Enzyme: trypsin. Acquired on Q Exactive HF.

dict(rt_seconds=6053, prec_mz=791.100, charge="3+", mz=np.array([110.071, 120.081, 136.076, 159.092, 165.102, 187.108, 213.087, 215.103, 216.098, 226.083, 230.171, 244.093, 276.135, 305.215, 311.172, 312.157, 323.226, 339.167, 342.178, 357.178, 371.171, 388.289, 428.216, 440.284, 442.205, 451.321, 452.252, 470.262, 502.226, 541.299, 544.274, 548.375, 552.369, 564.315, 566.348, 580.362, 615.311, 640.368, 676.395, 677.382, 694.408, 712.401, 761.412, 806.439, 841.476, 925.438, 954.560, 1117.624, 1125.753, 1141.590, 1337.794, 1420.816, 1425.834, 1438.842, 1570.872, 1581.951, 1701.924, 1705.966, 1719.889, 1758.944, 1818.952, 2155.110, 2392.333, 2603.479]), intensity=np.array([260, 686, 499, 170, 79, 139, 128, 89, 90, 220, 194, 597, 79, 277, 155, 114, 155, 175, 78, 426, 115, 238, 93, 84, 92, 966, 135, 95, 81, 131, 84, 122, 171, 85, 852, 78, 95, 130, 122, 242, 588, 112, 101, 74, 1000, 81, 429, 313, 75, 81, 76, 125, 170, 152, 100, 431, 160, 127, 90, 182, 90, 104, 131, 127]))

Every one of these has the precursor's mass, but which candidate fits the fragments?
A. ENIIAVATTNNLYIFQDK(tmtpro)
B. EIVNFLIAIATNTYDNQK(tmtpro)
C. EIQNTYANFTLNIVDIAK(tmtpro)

Choose A, ENIIAVATTNNLYIFQDK(tmtpro). Matches (b and y ions) = 12 for A, 1 for B and 1 for C.

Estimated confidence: very strong
Annotation: [(120.081, "immonium F"), (136.076, "immonium Y"), (216.098, "a2"), (226.083, "b2-18"), (244.093, "b2"), (276.135, "internal FQ"), (305.215, "cleaved tag"), (339.167, "b3-18"), (342.178, "internal NNL"), (357.178, "b3"), (451.321, "y1"), (452.252, "b4-18"), (470.262, "b4"), (541.299, "b5"), (566.348, "y2"), (640.368, "b6"), (676.395, "y3-18"), (677.382, "y3-17"), (694.408, "y3"), (841.476, "y4"), (954.560, "y5"), (1117.624, "y6"), (1141.590, "b11")]